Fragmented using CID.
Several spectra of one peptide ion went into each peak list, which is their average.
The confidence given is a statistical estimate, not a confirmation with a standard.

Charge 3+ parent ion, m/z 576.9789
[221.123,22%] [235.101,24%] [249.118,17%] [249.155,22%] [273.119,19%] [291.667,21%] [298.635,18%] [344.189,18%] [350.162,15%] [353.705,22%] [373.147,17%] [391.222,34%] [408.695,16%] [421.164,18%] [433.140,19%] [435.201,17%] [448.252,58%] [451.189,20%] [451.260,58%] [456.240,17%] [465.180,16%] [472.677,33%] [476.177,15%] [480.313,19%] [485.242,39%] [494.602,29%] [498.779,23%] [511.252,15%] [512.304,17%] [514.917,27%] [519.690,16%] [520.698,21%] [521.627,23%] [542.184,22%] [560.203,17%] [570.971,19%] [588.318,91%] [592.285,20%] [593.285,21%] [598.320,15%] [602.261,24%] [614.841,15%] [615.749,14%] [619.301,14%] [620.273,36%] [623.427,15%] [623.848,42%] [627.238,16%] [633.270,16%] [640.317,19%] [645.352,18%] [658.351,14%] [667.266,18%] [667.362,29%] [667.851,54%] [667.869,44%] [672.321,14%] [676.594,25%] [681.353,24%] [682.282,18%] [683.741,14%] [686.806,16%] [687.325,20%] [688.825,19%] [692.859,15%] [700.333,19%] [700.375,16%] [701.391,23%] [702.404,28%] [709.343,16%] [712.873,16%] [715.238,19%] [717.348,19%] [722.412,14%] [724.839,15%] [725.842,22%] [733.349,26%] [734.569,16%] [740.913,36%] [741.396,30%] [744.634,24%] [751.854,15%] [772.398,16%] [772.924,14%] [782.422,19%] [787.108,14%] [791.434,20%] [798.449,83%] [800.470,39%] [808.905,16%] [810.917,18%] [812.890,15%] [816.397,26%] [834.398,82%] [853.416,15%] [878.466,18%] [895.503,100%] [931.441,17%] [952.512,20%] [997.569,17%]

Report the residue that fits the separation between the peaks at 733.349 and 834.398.
Observed 101.049, residue mass 101.048, matched to threonine (T).

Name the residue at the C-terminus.
Arginine, i.e. R.

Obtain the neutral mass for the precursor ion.
That works out to 1727.915 Da: (m/z − 1.00728) × 3.

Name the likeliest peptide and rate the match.
FTFSHLTPPLHYIR (99%)

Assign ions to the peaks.
221.123  a2
249.118  b2
391.222  y6-NH3++
408.695  b7-H2O++
448.252  y7++
451.260  y3
485.242  int FSHL
498.779  y8++
511.252  int PLHY
570.971  p-H2O+++
588.318  y4
592.285  a5
602.261  b5-H2O
614.841  y10-H2O++
620.273  b5
623.848  y10++
658.351  y11-H2O++
667.362  y11++
667.869  y11++ 13C
701.391  y5
733.349  b6
782.422  y13-H2O++
791.434  y13++
798.449  y6
816.397  b7-H2O
834.398  b7
878.466  y7-NH3
895.503  y7
931.441  b8

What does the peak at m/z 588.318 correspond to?
The m/z 588.318 peak is y4, meaning the last 4 residues (HYIR), charge 1+.